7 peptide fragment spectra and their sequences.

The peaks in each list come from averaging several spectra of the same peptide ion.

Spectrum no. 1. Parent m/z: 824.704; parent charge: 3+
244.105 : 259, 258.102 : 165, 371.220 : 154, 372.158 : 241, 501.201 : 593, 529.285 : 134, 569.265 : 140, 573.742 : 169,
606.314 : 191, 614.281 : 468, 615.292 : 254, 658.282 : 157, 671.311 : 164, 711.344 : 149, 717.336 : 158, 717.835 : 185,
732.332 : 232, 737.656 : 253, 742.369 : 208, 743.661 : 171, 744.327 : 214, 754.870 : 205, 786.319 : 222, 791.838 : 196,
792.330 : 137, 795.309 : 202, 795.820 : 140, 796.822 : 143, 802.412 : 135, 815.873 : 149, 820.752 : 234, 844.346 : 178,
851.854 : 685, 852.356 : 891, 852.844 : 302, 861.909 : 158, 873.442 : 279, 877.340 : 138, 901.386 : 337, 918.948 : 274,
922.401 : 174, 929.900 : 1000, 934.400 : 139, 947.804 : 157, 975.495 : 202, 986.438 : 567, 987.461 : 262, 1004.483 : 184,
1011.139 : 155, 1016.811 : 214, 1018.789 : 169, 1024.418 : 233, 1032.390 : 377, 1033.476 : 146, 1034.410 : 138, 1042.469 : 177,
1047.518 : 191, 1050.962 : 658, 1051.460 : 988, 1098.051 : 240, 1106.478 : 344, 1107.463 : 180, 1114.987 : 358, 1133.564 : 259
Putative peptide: GWQEIGVIEEEGLMDEEDHTR [0.99]
Molecular formula: C104H158N28O40S; Matched intensity: 52%
Marked peaks:
y6	786.32
y8	1032.39
y13^2	795.31
y14^2	851.85
y16^2	929.90
y17^2	986.44
y18^2	1050.96
y19^2	1114.99
y19^3	743.66
b2	244.11
b3	372.16
b4	501.20
b5	614.28
b6	671.31
y19-17^2	1106.48
b5+i	615.29
y13^2+i	795.82
y14^2+i	852.36
y14^2+2i	852.84
y18^2+i	1051.46

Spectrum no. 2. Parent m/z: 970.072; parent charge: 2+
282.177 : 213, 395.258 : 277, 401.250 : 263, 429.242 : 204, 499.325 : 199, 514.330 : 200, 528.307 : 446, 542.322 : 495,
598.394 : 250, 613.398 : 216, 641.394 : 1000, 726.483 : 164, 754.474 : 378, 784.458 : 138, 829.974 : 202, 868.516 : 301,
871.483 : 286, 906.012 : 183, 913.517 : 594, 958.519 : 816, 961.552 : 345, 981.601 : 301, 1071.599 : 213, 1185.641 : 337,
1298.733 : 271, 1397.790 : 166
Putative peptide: IPALFVINISSGEVRPVK [0.99]
Molecular formula: C90H151N23O24; Matched intensity: 92%
Marked peaks:
y4	499.33
y5	598.39
y7	784.46
y8	871.48
y9	958.52
y10	1071.60
y11	1185.64
y12	1298.73
y13	1397.79
y17^2	913.52
b3	282.18
b4	395.26
b5	542.32
b6	641.39
b7	754.47
b8	868.52
b9	981.60
a5	514.33
a6	613.40
a7	726.48
prec-17^2	961.55
PALF internal	429.24
PALFV internal	528.31

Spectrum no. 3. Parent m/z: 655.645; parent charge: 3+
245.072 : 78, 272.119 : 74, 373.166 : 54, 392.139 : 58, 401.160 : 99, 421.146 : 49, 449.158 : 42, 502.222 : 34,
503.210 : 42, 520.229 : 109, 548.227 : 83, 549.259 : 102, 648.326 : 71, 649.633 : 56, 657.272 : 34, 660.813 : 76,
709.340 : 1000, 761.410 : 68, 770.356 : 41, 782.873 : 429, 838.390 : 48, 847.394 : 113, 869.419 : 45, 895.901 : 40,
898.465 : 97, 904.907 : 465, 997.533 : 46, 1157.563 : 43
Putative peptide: GVDEFPYC[Carbamidomethyl]VHLVSWEK [0.99]
Molecular formula: C91H129N21O26S; Matched intensity: 96%
Marked peaks:
y4	549.26
y5	648.33
y6	761.41
y7	898.47
y8	997.53
y9	1157.56
y10^2	660.81
y11^2	709.34
y12^2	782.87
y13^2	847.39
y14^2	904.91
b3	272.12
b4	401.16
b5	548.23
y13-18^2	838.39
y14-18^2	895.90
a4	373.17
a5	520.23
prec-18^3	649.63
DE internal	245.07
DEF internal	392.14
PYC[Carbamidomethyl] internal	421.15
VSWE internal	502.22
PYC[Carbamidomethyl]VH internal	657.27
PYC[Carbamidomethyl]VHL internal	770.36

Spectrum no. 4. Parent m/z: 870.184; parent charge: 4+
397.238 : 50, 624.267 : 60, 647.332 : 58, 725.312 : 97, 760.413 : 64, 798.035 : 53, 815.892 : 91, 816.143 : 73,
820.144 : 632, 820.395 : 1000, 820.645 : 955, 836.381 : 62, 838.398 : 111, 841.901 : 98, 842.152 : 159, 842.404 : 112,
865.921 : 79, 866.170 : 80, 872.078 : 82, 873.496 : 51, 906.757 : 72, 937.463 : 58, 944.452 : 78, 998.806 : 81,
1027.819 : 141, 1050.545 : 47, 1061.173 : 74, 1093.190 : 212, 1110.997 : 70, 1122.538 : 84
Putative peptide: ISPVSYLLVDGIPHEDHMN[Deamidated]HTALVLTC[Carbamidomethyl]TSTR [0.90]
Molecular formula: C151H241N41O49S2; Matched intensity: 70%
Marked peaks:
y5	624.27
y6	725.31
y7	838.40
y8	937.46
y9	1050.55
y19^2	1111.00
y24^3	906.76
y25^3	944.45
y26^3	998.81
y27^3	1027.82
y29^3	1093.19
y29^4	820.14
y30^4	841.90
b4	397.24
b6	647.33
b7	760.41
b8	873.50
y7-18	820.40
prec-17^4	865.92
y30^4+i	842.15
y30^4+2i	842.40
prec-17^4+i	866.17

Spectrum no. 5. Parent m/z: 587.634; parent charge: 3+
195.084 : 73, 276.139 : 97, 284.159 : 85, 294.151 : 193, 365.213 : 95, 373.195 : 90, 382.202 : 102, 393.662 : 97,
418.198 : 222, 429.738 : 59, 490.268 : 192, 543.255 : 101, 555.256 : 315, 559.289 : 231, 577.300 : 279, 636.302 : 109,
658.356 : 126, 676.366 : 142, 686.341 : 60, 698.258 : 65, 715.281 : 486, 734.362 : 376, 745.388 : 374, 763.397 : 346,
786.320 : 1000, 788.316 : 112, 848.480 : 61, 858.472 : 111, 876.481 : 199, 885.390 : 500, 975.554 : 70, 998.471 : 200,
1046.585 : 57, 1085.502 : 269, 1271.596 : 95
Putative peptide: HGVPVSVSLVAC[Carbamidomethyl]HGADR [0.99]
Molecular formula: C74H121N25O23S; Matched intensity: 96%
Marked peaks:
y4	418.20
y5	555.26
y6	715.28
y7	786.32
y7^2	393.66
y8	885.39
y9	998.47
y10	1085.50
y10^2	543.26
y12	1271.60
y12^2	636.30
y14^2	734.36
b2	195.08
b3	294.15
b5	490.27
b6	577.30
b7	676.37
b8	763.40
b8^2	382.20
b9	876.48
b10	975.55
b11	1046.59
y6-17	698.26
b3-18	276.14
b4-18	373.20
b6-18	559.29
b7-18	658.36
b8-18	745.39
b9-18	858.47
b9-18^2	429.74
a9	848.48
PVS internal	284.16

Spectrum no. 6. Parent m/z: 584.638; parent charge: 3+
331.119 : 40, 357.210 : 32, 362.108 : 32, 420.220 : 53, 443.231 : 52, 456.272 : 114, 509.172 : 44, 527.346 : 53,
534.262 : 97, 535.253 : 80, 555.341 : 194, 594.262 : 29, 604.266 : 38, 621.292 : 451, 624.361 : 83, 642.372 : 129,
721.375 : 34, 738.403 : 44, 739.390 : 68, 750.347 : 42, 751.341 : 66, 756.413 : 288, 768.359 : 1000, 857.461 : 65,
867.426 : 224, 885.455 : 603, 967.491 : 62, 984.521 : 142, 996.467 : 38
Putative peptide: KLDVVSNEVFSNC[Carbamidomethyl]LK [0.99]
Molecular formula: C76H126N20O25S; Matched intensity: 95%
Marked peaks:
y3	420.22
y4	534.26
y5	621.29
y6	768.36
y7	867.43
y8	996.47
b3	357.21
b4	456.27
b5	555.34
b6	642.37
b7	756.41
b8	885.46
b8^2	443.23
b9	984.52
y5-17	604.27
y6-18	750.35
b6-18	624.36
b7-18	738.40
b7-17	739.39
b9-17	967.49
a5	527.35
a8	857.46
SNE internal	331.12
SNC[Carbamidomethyl] internal	362.11
FSNC[Carbamidomethyl] internal	509.17

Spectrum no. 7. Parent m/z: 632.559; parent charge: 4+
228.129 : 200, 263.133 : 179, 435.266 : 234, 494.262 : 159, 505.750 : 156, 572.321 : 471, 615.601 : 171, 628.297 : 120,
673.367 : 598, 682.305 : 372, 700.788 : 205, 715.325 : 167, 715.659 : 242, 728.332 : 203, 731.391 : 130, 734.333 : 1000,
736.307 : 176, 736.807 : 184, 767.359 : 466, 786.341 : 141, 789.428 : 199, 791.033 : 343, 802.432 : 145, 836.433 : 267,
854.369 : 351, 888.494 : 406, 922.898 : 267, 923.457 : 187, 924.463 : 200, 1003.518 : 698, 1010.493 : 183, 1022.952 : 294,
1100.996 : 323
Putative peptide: GVAVGVSIHHVAC[Carbamidomethyl]DDSSYTHFIR [0.99]
Molecular formula: C110H167N33O34S; Matched intensity: 76%
Marked peaks:
y3	435.27
y4	572.32
y5	673.37
y6	836.43
y7	923.46
y8	1010.49
y8^2	505.75
y11^2	700.79
y12^2	736.31
y14^2	854.37
y15^2	922.90
y15^3	615.60
y17^2	1022.95
y17^3	682.31
y18^3	715.33
y19^2	1101.00
y19^3	734.33
y20^3	767.36
y21^3	791.03
b3	228.13
prec-17^4	628.30
y18^3+i	715.66
y12^2+i	736.81
y7+i	924.46

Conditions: The sample originates from Zea mays. MS2 fragmentation method: CID.